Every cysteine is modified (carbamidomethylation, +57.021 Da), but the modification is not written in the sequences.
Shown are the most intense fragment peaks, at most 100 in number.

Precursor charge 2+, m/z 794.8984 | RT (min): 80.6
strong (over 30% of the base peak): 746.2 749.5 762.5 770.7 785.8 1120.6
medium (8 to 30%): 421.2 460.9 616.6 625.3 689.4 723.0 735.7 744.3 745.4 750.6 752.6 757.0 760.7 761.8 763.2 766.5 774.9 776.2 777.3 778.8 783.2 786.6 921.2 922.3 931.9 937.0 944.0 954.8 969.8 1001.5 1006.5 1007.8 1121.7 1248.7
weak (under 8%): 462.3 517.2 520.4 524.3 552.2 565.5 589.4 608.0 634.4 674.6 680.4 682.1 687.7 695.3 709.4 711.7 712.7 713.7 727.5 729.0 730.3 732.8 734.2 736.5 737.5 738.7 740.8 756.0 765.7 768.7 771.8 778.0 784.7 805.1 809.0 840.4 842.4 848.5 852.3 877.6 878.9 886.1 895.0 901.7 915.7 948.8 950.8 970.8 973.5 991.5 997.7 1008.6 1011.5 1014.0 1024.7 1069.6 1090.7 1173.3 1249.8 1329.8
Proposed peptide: (fo)-VNVKNEEIDEMIK - outside chance
Precursor neutral mass: 1587.782 Da
Ion assignments: 520.4 = y4 | 877.6 = y7 | 1006.5 = y8 | 1120.6 = y9 | 1248.7 = y10 | 954.8 = b8 | 1069.6 = b9 | 565.5 = b5-18 | 785.8 = precursor-18^2 | 1121.7 = y9 isotope | 1249.8 = y10 isotope

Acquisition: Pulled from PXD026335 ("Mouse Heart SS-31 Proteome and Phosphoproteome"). The biological source of the sample is Mus musculus. For digestion, trypsin was used. Fragmentation mode: CID. The fragment scans are low resolution (about ±0.5 m/z).